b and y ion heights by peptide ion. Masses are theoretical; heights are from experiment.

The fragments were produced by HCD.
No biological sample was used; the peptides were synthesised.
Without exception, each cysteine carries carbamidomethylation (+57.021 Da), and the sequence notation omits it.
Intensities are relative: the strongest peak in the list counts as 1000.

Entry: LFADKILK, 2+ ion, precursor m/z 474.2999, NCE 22
<peak mz="147.113" i="99"/> = y1
<peak mz="260.197" i="37"/> = y2
<peak mz="261.160" i="363"/> = b2
<peak mz="332.197" i="33"/> = b3
<peak mz="344.224" i="41"/> = y6++
<peak mz="373.281" i="16"/> = y3
<peak mz="417.758" i="347"/> = y7++
<peak mz="447.224" i="32"/> = b4
<peak mz="501.376" i="61"/> = y4
<peak mz="575.319" i="26"/> = b5
<peak mz="616.403" i="94"/> = y5
<peak mz="687.440" i="1000"/> = y6
<peak mz="801.487" i="107"/> = b7
<peak mz="834.508" i="242"/> = y7

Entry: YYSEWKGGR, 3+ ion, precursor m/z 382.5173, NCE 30
<peak mz="175.119" i="219"/> = y1
<peak mz="209.132" i="46"/> = y4++
<peak mz="232.140" i="53"/> = y2
<peak mz="289.162" i="1000"/> = y3
<peak mz="302.172" i="457"/> = y5++
<peak mz="327.134" i="44"/> = b2
<peak mz="366.693" i="52"/> = y6++
<peak mz="410.209" i="750"/> = y7++
<peak mz="417.257" i="749"/> = y4
<peak mz="491.741" i="332"/> = y8++
<peak mz="603.336" i="781"/> = y5
<peak mz="732.379" i="254"/> = y6
<peak mz="819.411" i="291"/> = y7

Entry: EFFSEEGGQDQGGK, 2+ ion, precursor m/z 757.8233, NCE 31
<peak mz="147.113" i="142"/> = y1
<peak mz="204.134" i="99"/> = y2
<peak mz="261.156" i="328"/> = y3
<peak mz="277.118" i="549"/> = b2
<peak mz="389.214" i="306"/> = y4
<peak mz="424.187" i="110"/> = b3
<peak mz="504.241" i="270"/> = y5
<peak mz="511.219" i="31"/> = b4
<peak mz="546.234" i="26"/> = y11++
<peak mz="619.768" i="81"/> = y12++
<peak mz="632.300" i="68"/> = y6
<peak mz="689.321" i="238"/> = y7
<peak mz="746.343" i="1000"/> = y8
<peak mz="875.385" i="742"/> = y9
<peak mz="1004.428" i="363"/> = y10
<peak mz="1091.460" i="708"/> = y11
<peak mz="1238.528" i="280"/> = y12

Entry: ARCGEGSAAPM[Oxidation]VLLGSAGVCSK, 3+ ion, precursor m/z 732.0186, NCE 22
<peak mz="147.113" i="17"/> = y1
<peak mz="234.145" i="43"/> = y2
<peak mz="394.175" i="105"/> = y3
<peak mz="395.169" i="54"/> = b8++
<peak mz="430.688" i="53"/> = b9++
<peak mz="439.724" i="40"/> = y9++
<peak mz="479.214" i="42"/> = b10++
<peak mz="493.244" i="43"/> = y4
<peak mz="496.266" i="46"/> = y10++
<peak mz="545.800" i="20"/> = y11++
<peak mz="550.265" i="251"/> = y5
<peak mz="552.732" i="254"/> = b11++
<peak mz="574.240" i="12"/> = b5
<peak mz="602.266" i="609"/> = b12++
<peak mz="619.318" i="13"/> = y12++
<peak mz="621.302" i="121"/> = y6
<peak mz="658.808" i="782"/> = b13++
<peak mz="667.844" i="759"/> = y13++
<peak mz="703.363" i="48"/> = y14++
<peak mz="708.334" i="213"/> = y7
<peak mz="715.350" i="481"/> = b14++
<peak mz="718.294" i="14"/> = b7
<peak mz="743.861" i="139"/> = b15++
<peak mz="765.356" i="1000"/> = y8
<peak mz="787.377" i="55"/> = b16++
<peak mz="789.331" i="75"/> = b8
<peak mz="822.895" i="32"/> = b17++
<peak mz="851.406" i="41"/> = b18++
<peak mz="860.368" i="588"/> = b9
<peak mz="878.440" i="454"/> = y9
<peak mz="900.940" i="32"/> = b19++
<peak mz="980.956" i="16"/> = b20++
<peak mz="991.524" i="141"/> = y10
<peak mz="1090.593" i="57"/> = y11
<peak mz="1104.456" i="35"/> = b11
<peak mz="1203.525" i="46"/> = b12
<peak mz="1237.628" i="10"/> = y12
<peak mz="1316.609" i="32"/> = b13
<peak mz="1334.681" i="46"/> = y13

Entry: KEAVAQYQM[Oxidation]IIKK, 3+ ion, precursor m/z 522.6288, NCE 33
<peak mz="147.113" i="602"/> = y1
<peak mz="250.147" i="88"/> = b5++
<peak mz="258.145" i="213"/> = b2
<peak mz="275.208" i="847"/> = y2
<peak mz="314.177" i="78"/> = b6++
<peak mz="324.709" i="60"/> = y5++
<peak mz="329.182" i="251"/> = b3
<peak mz="388.292" i="447"/> = y3
<peak mz="388.739" i="84"/> = y6++
<peak mz="395.708" i="89"/> = b7++
<peak mz="428.250" i="706"/> = b4
<peak mz="459.738" i="79"/> = b8++
<peak mz="470.270" i="254"/> = y7++
<peak mz="499.287" i="954"/> = b5
<peak mz="501.376" i="398"/> = y4
<peak mz="533.255" i="197"/> = b9++
<peak mz="534.299" i="91"/> = y8++
<peak mz="569.818" i="383"/> = y9++
<peak mz="619.352" i="154"/> = y10++
<peak mz="627.346" i="1000"/> = b6
<peak mz="648.411" i="730"/> = y5
<peak mz="654.871" i="320"/> = y11++
<peak mz="710.387" i="107"/> = b12++
<peak mz="719.392" i="319"/> = y12++
<peak mz="776.470" i="499"/> = y6
<peak mz="790.409" i="274"/> = b7
<peak mz="918.468" i="111"/> = b8
<peak mz="939.533" i="569"/> = y7
<peak mz="1065.503" i="81"/> = b9
<peak mz="1067.592" i="93"/> = y8
<peak mz="1138.629" i="153"/> = y9
<peak mz="1178.587" i="38"/> = b10

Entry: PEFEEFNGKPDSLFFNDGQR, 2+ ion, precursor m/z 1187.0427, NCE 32
<peak mz="175.119" i="115"/> = y1
<peak mz="227.103" i="326"/> = b2
<peak mz="303.178" i="13"/> = y2
<peak mz="360.199" i="701"/> = y3
<peak mz="374.171" i="241"/> = b3
<peak mz="475.226" i="125"/> = y4
<peak mz="503.214" i="220"/> = b4
<peak mz="589.269" i="82"/> = y5
<peak mz="632.256" i="236"/> = b5
<peak mz="736.337" i="135"/> = y6
<peak mz="779.325" i="126"/> = b6
<peak mz="871.418" i="22"/> = y15++
<peak mz="883.406" i="144"/> = y7
<peak mz="893.368" i="65"/> = b7
<peak mz="950.389" i="21"/> = b8
<peak mz="996.490" i="40"/> = y8
<peak mz="1000.461" i="17"/> = y17++
<peak mz="1073.995" i="25"/> = y18++
<peak mz="1078.484" i="107"/> = b9
<peak mz="1083.522" i="295"/> = y9
<peak mz="1198.549" i="37"/> = y10
<peak mz="1290.564" i="43"/> = b11
<peak mz="1295.601" i="1000"/> = y11
<peak mz="1423.696" i="70"/> = y12
<peak mz="1480.718" i="138"/> = y13
<peak mz="1594.761" i="98"/> = y14
<peak mz="1741.829" i="40"/> = y15
<peak mz="1870.872" i="22"/> = y16

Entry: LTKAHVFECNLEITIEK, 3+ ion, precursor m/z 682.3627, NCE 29
<peak mz="147.113" i="822"/> = y1
<peak mz="215.139" i="397"/> = b2
<peak mz="276.155" i="306"/> = y2
<peak mz="389.239" i="191"/> = y3
<peak mz="463.758" i="143"/> = b8++
<peak mz="490.287" i="460"/> = y4
<peak mz="543.774" i="203"/> = b9++
<peak mz="551.330" i="180"/> = b5
<peak mz="600.795" i="535"/> = b10++
<peak mz="603.371" i="663"/> = y5
<peak mz="650.398" i="396"/> = b6
<peak mz="657.337" i="397"/> = b11++
<peak mz="721.858" i="473"/> = b12++
<peak mz="732.414" i="1000"/> = y6
<peak mz="816.409" i="226"/> = y13++
<peak mz="845.498" i="394"/> = y7
<peak mz="851.927" i="211"/> = y14++
<peak mz="915.975" i="332"/> = y15++
<peak mz="959.541" i="399"/> = y8
<peak mz="1119.571" i="335"/> = y9
<peak mz="1200.583" i="196"/> = b10
<peak mz="1395.682" i="166"/> = y11

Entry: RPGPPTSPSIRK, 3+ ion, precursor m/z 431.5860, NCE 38
<peak mz="147.113" i="185"/> = y1
<peak mz="204.621" i="196"/> = b4++
<peak mz="253.148" i="33"/> = b5++
<peak mz="254.161" i="372"/> = b2
<peak mz="300.695" i="162"/> = y5++
<peak mz="303.214" i="51"/> = y2
<peak mz="311.183" i="1000"/> = b3
<peak mz="408.235" i="149"/> = b4
<peak mz="416.298" i="38"/> = y3
<peak mz="503.330" i="335"/> = y4
<peak mz="600.383" i="598"/> = y5
<peak mz="606.336" i="93"/> = b6
<peak mz="687.415" i="141"/> = y6
<peak mz="693.368" i="86"/> = b7
<peak mz="788.462" i="68"/> = y7
<peak mz="885.515" i="30"/> = y8

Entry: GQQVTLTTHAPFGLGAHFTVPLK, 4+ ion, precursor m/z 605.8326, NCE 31
<peak mz="147.113" i="229"/> = y1
<peak mz="186.087" i="407"/> = b2
<peak mz="260.197" i="35"/> = y2
<peak mz="314.146" i="295"/> = b3
<peak mz="357.250" i="306"/> = y3
<peak mz="413.214" i="98"/> = b4
<peak mz="421.250" i="126"/> = y7++
<peak mz="456.318" i="18"/> = y4
<peak mz="456.769" i="25"/> = y8++
<peak mz="461.931" i="38"/> = y13+++
<peak mz="483.754" i="18"/> = b9++
<peak mz="485.279" i="68"/> = y9++
<peak mz="514.262" i="22"/> = b5
<peak mz="519.272" i="13"/> = b10++
<peak mz="531.296" i="100"/> = y15+++
<peak mz="541.821" i="25"/> = y10++
<peak mz="557.366" i="46"/> = y5
<peak mz="564.979" i="80"/> = y16+++
<peak mz="570.332" i="68"/> = y11++
<peak mz="598.661" i="248"/> = y17+++
<peak mz="627.346" i="25"/> = b6
<peak mz="636.356" i="253"/> = y18+++
<peak mz="643.866" i="39"/> = y12++
<peak mz="670.039" i="1000"/> = y19+++
<peak mz="692.393" i="360"/> = y13++
<peak mz="703.061" i="728"/> = y20+++
<peak mz="704.434" i="102"/> = y6
<peak mz="726.386" i="38"/> = b14++
<peak mz="727.911" i="196"/> = y14++
<peak mz="745.748" i="35"/> = y21+++
<peak mz="796.441" i="152"/> = y15++
<peak mz="841.493" i="62"/> = y7
<peak mz="846.965" i="86"/> = y16++
<peak mz="897.489" i="103"/> = y17++
<peak mz="912.530" i="18"/> = y8
<peak mz="932.479" i="23"/> = b18++
<peak mz="954.031" i="72"/> = y18++
<peak mz="969.552" i="66"/> = y9
<peak mz="1004.554" i="92"/> = y19++
<peak mz="1054.089" i="30"/> = y20++
<peak mz="1139.657" i="26"/> = y11
<peak mz="1383.778" i="70"/> = y13
<peak mz="1454.815" i="13"/> = y14

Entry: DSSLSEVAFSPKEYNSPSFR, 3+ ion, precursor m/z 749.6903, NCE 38
<peak mz="175.119" i="374"/> = y1
<peak mz="203.066" i="255"/> = b2
<peak mz="253.640" i="29"/> = y4++
<peak mz="290.098" i="191"/> = b3
<peak mz="322.187" i="48"/> = y2
<peak mz="403.182" i="28"/> = b4
<peak mz="409.219" i="45"/> = y3
<peak mz="506.272" i="445"/> = y4
<peak mz="564.278" i="237"/> = y9++
<peak mz="593.304" i="281"/> = y5
<peak mz="612.804" i="615"/> = y10++
<peak mz="656.320" i="234"/> = y11++
<peak mz="689.330" i="35"/> = b13++
<peak mz="707.347" i="322"/> = y6
<peak mz="729.854" i="79"/> = y12++
<peak mz="765.373" i="170"/> = y13++
<peak mz="814.907" i="147"/> = y14++
<peak mz="870.410" i="689"/> = y7
<peak mz="871.399" i="302"/> = b16++
<peak mz="879.428" i="76"/> = y15++
<peak mz="922.944" i="96"/> = y16++
<peak mz="979.486" i="59"/> = y17++
<peak mz="999.453" i="646"/> = y8
<peak mz="1127.548" i="215"/> = y9
<peak mz="1224.601" i="1000"/> = y10
<peak mz="1311.633" i="549"/> = y11
<peak mz="1458.701" i="186"/> = y12
<peak mz="1529.738" i="169"/> = y13